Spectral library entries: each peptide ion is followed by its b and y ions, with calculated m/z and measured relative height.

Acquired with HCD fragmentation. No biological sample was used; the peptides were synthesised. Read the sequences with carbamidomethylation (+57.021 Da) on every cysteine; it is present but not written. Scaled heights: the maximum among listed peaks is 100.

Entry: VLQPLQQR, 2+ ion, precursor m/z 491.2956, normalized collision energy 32
175.119;14 [y1]
213.160;14 [b2]
303.178;5 [y2]
321.190;6 [y5++]
341.218;3 [b3]
431.236;7 [y3]
544.320;7 [y4]
641.373;100 [y5]
769.432;22 [y6]
882.516;3 [y7]

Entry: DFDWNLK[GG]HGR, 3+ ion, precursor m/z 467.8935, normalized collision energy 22
232.140;1 [y2]
263.103;11 [b2]
306.172;1 [y4++]
362.714;2 [y5++]
369.199;3 [y3]
378.130;4 [b3]
419.736;8 [y6++]
512.775;19 [y7++]
570.289;100 [y8++]
643.823;4 [y9++]

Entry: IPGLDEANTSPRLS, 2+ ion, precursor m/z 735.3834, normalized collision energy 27
211.144;3 [b2]
268.166;5 [b3]
381.250;2 [b4]
472.288;6 [y4]
496.277;3 [b5]
559.320;5 [y5]
625.319;2 [b6]
626.320;4 [b12++]
660.367;4 [y6]
678.841;100 [y13++]
682.862;3 [b13++]
696.356;1 [b7]
774.410;5 [y7]
845.448;6 [y8]
974.490;5 [y9]
1089.517;8 [y10]
1202.601;1 [y11]
1259.623;8 [y12]
1356.675;2 [y13]

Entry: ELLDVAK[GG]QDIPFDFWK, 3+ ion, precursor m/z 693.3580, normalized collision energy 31
147.113;3 [y1]
243.134;18 [b2]
333.192;9 [y2]
356.218;2 [b3]
420.208;31 [y6++]
442.248;3 [b7++]
471.245;4 [b4]
476.750;1 [y7++]
480.261;7 [y3]
570.313;3 [b5]
595.287;7 [y4]
641.350;5 [b6]
719.362;8 [y10++]
742.356;8 [y5]
754.880;7 [y11++]
804.414;3 [y12++]
839.409;100 [y6]
861.928;5 [y13++]
883.488;1 [b7]
918.470;5 [y14++]
952.493;8 [y7]
1067.520;9 [y8]
1126.574;3 [b9]
1195.578;6 [y9]
1437.716;1 [y10]

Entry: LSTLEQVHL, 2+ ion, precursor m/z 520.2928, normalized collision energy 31
132.102;10 [y1]
201.123;49 [b2]
269.161;74 [y2]
302.171;8 [b3]
313.169;3 [y5++]
368.229;23 [y3]
369.711;16 [y6++]
415.255;2 [b4]
420.235;11 [y7++]
454.745;7 [b8++]
463.751;2 [y8++]
496.288;24 [y4]
625.330;100 [y5]
738.414;56 [y6]
839.462;71 [y7]
908.484;6 [b8]
926.494;57 [y8]

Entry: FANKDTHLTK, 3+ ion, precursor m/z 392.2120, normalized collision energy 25
147.113;26 [y1]
219.113;29 [b2]
248.160;19 [y2]
249.655;15 [y4++]
300.179;100 [y5++]
333.156;4 [b3]
361.245;22 [y3]
407.696;11 [b7++]
421.740;23 [y7++]
461.251;7 [b4]
464.238;11 [b8++]
478.762;67 [y8++]
498.303;6 [y4]
514.280;91 [y9++]
576.278;38 [b5]
599.351;8 [y5]
714.378;27 [y6]
814.384;4 [b7]
842.473;7 [y7]

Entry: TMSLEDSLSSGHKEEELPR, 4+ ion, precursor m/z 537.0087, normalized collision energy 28
175.119;2 [y1]
233.095;19 [b2]
272.172;5 [y2]
320.127;5 [b3]
385.256;4 [y3]
423.546;11 [y11+++]
450.743;3 [y7++]
461.241;3 [y12+++]
490.251;4 [y13+++]
514.298;3 [y4]
519.272;6 [y8++]
528.594;3 [y14+++]
547.783;8 [y9++]
571.608;7 [y15+++]
591.299;28 [y10++]
609.302;12 [y16+++]
634.815;90 [y11++]
638.313;32 [y17+++]
643.341;4 [y5]
677.281;3 [b6]
681.993;4 [y18+++]
691.357;18 [y12++]
734.873;24 [y13++]
764.313;4 [b7]
772.384;8 [y6]
792.387;52 [y14++]
856.908;100 [y15++]
900.479;6 [y7]
913.450;4 [y16++]
956.966;2 [y17++]

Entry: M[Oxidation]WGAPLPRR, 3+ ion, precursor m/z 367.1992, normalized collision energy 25
175.119;5 [y1]
214.640;2 [y3++]
319.708;22 [y5++]
334.122;2 [b2]
355.227;9 [y6++]
383.738;100 [y7++]
428.273;6 [y3]
476.777;27 [y8++]
638.410;2 [y5]

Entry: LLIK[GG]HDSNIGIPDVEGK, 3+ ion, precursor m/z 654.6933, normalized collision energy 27
147.113;3 [y1]
204.134;5 [y2]
227.175;16 [b2]
322.666;19 [y6++]
333.177;5 [y3]
432.245;7 [y4]
518.283;12 [b8++]
547.272;3 [y5]
574.825;10 [b9++]
603.336;22 [b10++]
644.325;100 [y6]
659.878;8 [b11++]
690.841;3 [y13++]
757.409;7 [y7]
811.910;8 [y14++]
814.430;55 [y8]
868.452;18 [y15++]
921.515;3 [b7]
924.994;4 [y16++]
927.515;5 [y9]
1035.558;9 [b8]
1205.664;10 [b10]
1318.748;5 [b11]

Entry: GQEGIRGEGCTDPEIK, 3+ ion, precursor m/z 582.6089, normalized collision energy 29
147.113;8 [y1]
186.087;44 [b2]
260.197;20 [y2]
315.130;5 [b3]
431.702;1 [y7++]
442.715;2 [b9++]
486.292;69 [y4]
601.319;5 [y5]
631.296;9 [y11++]
687.838;5 [y12++]
702.367;10 [y6]
716.348;56 [y13++]
780.870;100 [y14++]
827.401;3 [b8]
862.398;2 [y7]
884.422;1 [b9]
919.419;4 [y8]